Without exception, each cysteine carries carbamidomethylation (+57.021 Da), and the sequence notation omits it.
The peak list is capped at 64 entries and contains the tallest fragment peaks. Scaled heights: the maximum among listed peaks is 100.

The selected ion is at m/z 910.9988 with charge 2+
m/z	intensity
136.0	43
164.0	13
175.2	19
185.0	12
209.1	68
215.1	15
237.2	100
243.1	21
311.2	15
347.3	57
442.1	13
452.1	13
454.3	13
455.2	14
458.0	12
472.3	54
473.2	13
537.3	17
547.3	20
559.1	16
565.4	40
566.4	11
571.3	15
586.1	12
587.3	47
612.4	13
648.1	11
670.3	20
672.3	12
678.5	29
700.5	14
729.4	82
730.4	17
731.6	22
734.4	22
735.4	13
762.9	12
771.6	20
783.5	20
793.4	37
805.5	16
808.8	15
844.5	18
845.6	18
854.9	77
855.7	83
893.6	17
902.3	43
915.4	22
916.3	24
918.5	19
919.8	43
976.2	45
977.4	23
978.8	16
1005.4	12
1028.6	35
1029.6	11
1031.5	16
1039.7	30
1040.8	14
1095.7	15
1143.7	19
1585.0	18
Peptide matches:
* HVQSLLDLADGTVPSLR 0.99
Mods: none; Chemical formula: C79H133N23O26; Theoretical neutral mass: 1819.9792 Da; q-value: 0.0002; Protein: TonB-dependent receptor (N4G62_03920, A0ABU5LMK3); Precursor neutral mass: 1819.983 Da
Fragment matches:
ion	m/z
y1	175.2
a2	209.1
b2	237.2
b3-H2O	347.3
b4	452.1
y4-H2O	454.3
y4-NH3	455.2
y4	472.3
y4 isotope	473.2
a5	537.3
b5-H2O	547.3
b5	565.4
b5 isotope	566.4
y5	571.3
y6	672.3
b6	678.5
y7	729.4
y7 isotope	730.4
b7	793.4
y8	844.5
p-H2O++	902.3
y9	915.4
y10	1028.6
y10 isotope	1029.6
y11	1143.7
y15	1585.0

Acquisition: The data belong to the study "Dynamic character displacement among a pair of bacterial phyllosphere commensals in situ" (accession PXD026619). Organisms in this study: Rhizobium sp. Leaf68 and Sphingomonas sp. Leaf257. The protease here was trypsin. Peptides were fragmented with HCD and the spectra were recorded on Orbitrap Fusion. The fragment scans are low resolution (about ±0.5 m/z).